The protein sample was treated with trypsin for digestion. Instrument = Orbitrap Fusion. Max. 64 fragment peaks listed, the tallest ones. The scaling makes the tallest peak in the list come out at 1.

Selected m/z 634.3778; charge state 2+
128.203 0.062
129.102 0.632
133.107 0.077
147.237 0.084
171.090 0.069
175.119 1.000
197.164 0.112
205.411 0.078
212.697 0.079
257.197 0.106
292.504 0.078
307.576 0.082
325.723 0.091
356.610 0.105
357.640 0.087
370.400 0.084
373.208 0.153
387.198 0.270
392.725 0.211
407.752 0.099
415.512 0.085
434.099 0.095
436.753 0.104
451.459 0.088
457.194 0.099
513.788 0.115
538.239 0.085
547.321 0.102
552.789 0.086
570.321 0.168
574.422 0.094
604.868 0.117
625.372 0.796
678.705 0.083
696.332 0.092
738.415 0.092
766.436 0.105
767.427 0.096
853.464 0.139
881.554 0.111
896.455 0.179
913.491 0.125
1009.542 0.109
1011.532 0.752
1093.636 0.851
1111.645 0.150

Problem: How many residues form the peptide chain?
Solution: The peptide has 10 residues.

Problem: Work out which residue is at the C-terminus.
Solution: R = arginine.

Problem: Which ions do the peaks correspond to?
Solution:
  175.119 y1
  387.198 y3
  392.725 y6^2+
  513.788 y8^2+
  547.321 b9^2+
  625.372 precursor-18^2+
  766.436 y6-18
  881.554 b7
  896.455 y7-17
  913.491 y7
  1009.542 y8-17
  1093.636 b9

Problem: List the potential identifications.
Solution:
1) KIIEQIRPDR	firm

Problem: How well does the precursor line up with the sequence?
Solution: Theory gives m/z 634.3777; the error is then +0.2 ppm.

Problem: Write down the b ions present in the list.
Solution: b7 and b9.

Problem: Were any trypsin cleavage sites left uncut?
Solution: 1: after K1.

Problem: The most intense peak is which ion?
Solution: The peak at m/z 175.119 is assigned to y1, which represents the last residue (R), charge 1+.